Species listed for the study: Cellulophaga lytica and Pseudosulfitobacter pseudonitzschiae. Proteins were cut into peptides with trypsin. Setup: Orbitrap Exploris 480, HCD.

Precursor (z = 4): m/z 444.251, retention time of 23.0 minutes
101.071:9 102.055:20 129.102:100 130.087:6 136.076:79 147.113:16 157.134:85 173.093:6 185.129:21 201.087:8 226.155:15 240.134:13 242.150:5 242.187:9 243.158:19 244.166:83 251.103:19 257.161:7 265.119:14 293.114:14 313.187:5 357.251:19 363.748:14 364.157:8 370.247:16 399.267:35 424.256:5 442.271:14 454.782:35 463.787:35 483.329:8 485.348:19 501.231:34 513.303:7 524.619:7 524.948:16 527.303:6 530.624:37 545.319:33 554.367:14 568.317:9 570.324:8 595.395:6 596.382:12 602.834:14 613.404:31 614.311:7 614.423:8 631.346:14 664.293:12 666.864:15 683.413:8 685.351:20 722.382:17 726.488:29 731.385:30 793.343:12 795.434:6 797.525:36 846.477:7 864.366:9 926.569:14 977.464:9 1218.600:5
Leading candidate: ALKEAGDYEALQKLPK 0.99
Modifications: none
Backbone bonds with an ion: 15 of 15
Order taken from the database: none
Ions assigned: 129.102 y1-H2O; 157.134 a2; 244.166 y2; 136.076 imm Y; 530.624 y14³⁺; 797.525 y7; 399.267 y7²⁺; 463.787 y8²⁺; 454.782 y8-H2O²⁺; 545.319 y9²⁺; 613.404 y5; 731.385 y13²⁺; 726.488 y6; 185.129 b2; 685.351 b7; 102.055 imm E; 357.251 y3; 485.348 y4; 722.382 y13-H2O²⁺; 147.113 y1; 370.247 int. LQK; 226.155 y2-H2O; 666.864 y12²⁺; 926.569 y8; 265.119 int. YE-CO; 602.834 y10²⁺; 293.114 int. YE; 442.271 b4; 363.748 y6²⁺; 631.346 y11²⁺; 596.382 y5-NH3; 977.464 b9; 568.317 y15³⁺; 101.071 imm Q; 242.187 int. LK; 483.329 int. LQKL; 201.087 int. EA; 570.324 b6; 257.161 int. QK; 513.303 b5; 173.093 int. EA-CO; 795.434 y14²⁺; 130.087 y1-NH3; 242.150 int. LQ; 424.256 b4-H2O; 313.187 int. ALQ